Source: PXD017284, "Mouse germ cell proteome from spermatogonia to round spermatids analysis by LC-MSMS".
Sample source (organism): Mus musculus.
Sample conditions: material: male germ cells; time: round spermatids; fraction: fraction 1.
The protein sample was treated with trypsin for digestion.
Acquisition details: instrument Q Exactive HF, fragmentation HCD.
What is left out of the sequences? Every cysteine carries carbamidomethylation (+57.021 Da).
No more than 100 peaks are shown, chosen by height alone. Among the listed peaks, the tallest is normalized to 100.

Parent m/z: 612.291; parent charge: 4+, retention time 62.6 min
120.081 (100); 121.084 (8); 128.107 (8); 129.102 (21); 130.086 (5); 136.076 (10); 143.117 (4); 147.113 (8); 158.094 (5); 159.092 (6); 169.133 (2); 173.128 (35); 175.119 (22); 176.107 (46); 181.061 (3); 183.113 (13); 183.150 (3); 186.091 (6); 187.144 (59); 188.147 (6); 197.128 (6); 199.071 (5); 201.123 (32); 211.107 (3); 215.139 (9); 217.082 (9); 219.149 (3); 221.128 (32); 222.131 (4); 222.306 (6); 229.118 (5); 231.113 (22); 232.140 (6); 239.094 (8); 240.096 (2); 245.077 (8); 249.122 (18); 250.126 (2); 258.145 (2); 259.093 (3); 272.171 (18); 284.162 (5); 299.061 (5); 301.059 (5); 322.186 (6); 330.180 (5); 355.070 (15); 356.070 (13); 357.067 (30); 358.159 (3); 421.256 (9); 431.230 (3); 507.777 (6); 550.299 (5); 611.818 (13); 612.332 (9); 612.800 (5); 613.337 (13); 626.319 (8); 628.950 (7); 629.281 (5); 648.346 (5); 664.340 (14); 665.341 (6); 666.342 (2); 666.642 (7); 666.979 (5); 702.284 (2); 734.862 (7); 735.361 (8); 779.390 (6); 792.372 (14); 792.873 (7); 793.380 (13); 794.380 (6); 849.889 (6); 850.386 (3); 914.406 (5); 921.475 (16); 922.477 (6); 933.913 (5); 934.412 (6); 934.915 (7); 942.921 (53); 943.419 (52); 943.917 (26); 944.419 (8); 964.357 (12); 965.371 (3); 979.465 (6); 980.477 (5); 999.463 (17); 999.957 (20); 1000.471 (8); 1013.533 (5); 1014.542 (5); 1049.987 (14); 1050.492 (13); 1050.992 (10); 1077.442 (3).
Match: FTVTIGEDDREFDKENEVFR
ID confidence: 0.99
Modifications: none
Monoisotopic mass: 2445.1448 Da
Explained intensity: 68%
Bond coverage: 14 of 19
Taxon: Mus musculus
Interpreted peaks: 175.12: y_1; 322.19: y_2; 421.26: y_3; 550.30: y_4; 664.34: y_5; 921.48: y_7; 734.86: y_11 2+; 792.37: y_12 2+; 849.89: y_13 2+; 914.41: y_14 2+; 942.92: y_15 2+; 628.95: y_15 3+; 999.46: y_16 2+; 666.64: y_16 3+; 1049.99: y_17 2+; 249.12: b_2; 158.09: y_1-NH3; 933.91: y_15-H2O 2+; 231.11: b_2-H2O; 330.18: b_3-H2O; 431.23: b_4-H2O; 221.13: a_2; 173.13: internal TV-CO; 183.11: internal TV-H2O; 187.14: internal TI-CO; 197.13: internal TI-H2O; 201.12: internal TV; 211.11: internal EV-H2O; 215.14: internal TI; 217.08: internal ED-CO; 229.12: internal EV; 245.08: internal ED; 258.15: internal KE; 120.08: imm F; 121.08: imm F 13C; 188.15: internal TI-CO 13C; 222.13: a_2 13C; 250.13: b_2 13C; 629.28: y_15 3+ 13C; 665.34: y_5 13C; 666.34: y_5 13C2; 666.98: y_16 3+ 13C; 735.36: y_11 2+ 13C; 792.87: y_12 2+ 13C; 793.38: y_12 2+ 13C2; 850.39: y_13 2+ 13C; 922.48: y_7 13C; 934.41: y_15-H2O 2+ 13C; 934.92: y_15-H2O 2+ 13C2; 943.42: y_15 2+ 13C; 943.92: y_15 2+ 13C2; 944.42: y_15 2+ 13C3; 999.96: y_16 2+ 13C; 1050.49: y_17 2+ 13C; 1050.99: y_17 2+ 13C2